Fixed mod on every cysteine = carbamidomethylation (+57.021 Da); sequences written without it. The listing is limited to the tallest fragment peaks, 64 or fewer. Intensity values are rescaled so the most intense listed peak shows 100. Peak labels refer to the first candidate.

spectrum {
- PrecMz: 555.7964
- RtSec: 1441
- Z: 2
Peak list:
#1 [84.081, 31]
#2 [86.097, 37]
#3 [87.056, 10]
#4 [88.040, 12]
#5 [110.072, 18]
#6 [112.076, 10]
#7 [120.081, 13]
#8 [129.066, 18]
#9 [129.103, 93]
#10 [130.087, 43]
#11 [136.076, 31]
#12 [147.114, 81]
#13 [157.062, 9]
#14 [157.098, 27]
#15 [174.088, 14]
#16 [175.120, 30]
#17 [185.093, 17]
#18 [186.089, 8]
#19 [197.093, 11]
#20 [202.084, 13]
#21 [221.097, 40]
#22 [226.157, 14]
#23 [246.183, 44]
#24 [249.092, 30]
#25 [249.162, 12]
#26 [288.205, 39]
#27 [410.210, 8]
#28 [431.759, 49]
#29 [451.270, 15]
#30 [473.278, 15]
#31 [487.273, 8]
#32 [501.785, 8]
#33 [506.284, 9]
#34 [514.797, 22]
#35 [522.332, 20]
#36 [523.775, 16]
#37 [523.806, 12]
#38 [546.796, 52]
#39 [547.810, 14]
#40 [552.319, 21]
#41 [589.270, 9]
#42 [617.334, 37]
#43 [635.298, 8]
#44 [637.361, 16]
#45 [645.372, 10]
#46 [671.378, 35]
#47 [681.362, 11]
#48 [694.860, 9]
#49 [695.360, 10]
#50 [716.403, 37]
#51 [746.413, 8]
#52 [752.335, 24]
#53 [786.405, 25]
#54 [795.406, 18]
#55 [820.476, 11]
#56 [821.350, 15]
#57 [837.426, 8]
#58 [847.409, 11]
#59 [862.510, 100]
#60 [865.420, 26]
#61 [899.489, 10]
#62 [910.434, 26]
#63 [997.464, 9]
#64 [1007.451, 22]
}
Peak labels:
147.114,y(1)
246.183,y(2)
522.332,y(4)
637.361,y(5)
862.510,y(7)
431.759,y(7)²⁺
249.092,b(2)
589.270,b(5)
752.335,b(6)
865.420,b(7)
129.103,y(1)-H2O
130.087,y(1)-NH3
473.278,y(8)-H2O²⁺
185.093,b(2)-CH4SO
847.409,b(7)-H2O
221.097,a(2)
837.426,a(7)
546.796,p-H2O²⁺
226.157,int PK
617.334,int PKDYI
716.403,int PKDYIV
84.081,Imm-K-NH3
86.097,Imm-L/I
88.040,Imm-D
136.076,Imm-Y
Proposed sequence: M[+15.9949]TPKDYIVK
Posterior probability: 99%
Competing matches: -
Modifications: oxidation on M1
Molecular formula: C50H83N11O15S
Calculated monoisotopic mass: 1109.5791 Da
Error: -0.8 ppm
Matched intensity: 60%
Observed mass: 1109.578 Da
Order not fixed by the main ion series: M1-T2, P3-K4
Likely co-fragmented peptide: NSDNETYLR, 2+, precursor 556.25. Ions: y(1) 175.120, b(2) 202.084, y(2) 288.205, y(3) 451.270, y(4) 552.319, y(5) 681.362, y(6) 795.406, y(7) 910.434, y(8) 997.464

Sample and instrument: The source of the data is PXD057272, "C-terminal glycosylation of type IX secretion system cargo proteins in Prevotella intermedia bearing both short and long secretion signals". The analysed material came from Prevotella intermedia ATCC 25611 = DSM 20706. Experimental condition: strain: ATCC 25611; medium: brain-heart infusion and tryptic soy broth with hemin, vitamin K and cysteine; time: 24 h growth. The peptides result from digestion with trypsin. Mass spectrometer used: Orbitrap Fusion Lumos.